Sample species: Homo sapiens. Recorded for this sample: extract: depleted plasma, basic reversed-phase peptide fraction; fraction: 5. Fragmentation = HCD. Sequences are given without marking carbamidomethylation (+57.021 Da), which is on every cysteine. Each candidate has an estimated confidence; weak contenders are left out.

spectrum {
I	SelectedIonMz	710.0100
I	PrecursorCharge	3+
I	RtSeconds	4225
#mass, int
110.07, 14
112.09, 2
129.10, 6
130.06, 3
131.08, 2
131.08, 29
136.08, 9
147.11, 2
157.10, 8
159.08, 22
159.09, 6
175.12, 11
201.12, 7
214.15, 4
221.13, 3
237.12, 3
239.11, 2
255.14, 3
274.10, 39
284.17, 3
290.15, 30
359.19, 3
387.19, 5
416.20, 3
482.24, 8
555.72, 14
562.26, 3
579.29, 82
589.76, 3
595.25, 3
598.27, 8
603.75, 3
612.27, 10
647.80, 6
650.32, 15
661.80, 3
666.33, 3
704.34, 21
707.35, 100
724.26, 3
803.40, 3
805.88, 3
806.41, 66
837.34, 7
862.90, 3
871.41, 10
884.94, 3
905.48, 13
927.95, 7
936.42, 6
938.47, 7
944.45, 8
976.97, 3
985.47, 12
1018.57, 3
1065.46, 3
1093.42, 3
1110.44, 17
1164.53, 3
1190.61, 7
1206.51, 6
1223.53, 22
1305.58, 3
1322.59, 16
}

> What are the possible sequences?
#1 SADLNQDGHGDLVVGAPGYSR (90%)

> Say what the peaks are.
y7 at 707.35, y5 at 579.29, y8 at 806.41, b3 at 274.10, y5^2+ at 290.15, a2 at 131.08, b12 at 1223.53, b2 at 159.08, b11 at 1110.44, b13 at 1322.59, y6 at 650.32, b11^2+ at 555.72, immonium H at 110.07, y9 at 905.48, y19^2+ at 985.47, y1 at 175.12, b12^2+ at 612.27, y17^2+ at 871.41, immonium Y at 136.08, VG internal at 157.10, y4 at 482.24, y12 at 1190.61, y18^2+ at 927.95, b12-NH3 at 1206.51, VG-CO internal at 129.10, b4 at 387.19, b13^2+ at 661.80, b12-NH3^2+ at 603.75, b11-NH3 at 1093.42, y10 at 1018.57, a4 at 359.19, y16-NH3^2+ at 805.88, b13-NH3 at 1305.58, y17-NH3^2+ at 862.90, y19-NH3^2+ at 976.97, y5-NH3 at 562.26, immonium R-NH3 at 112.09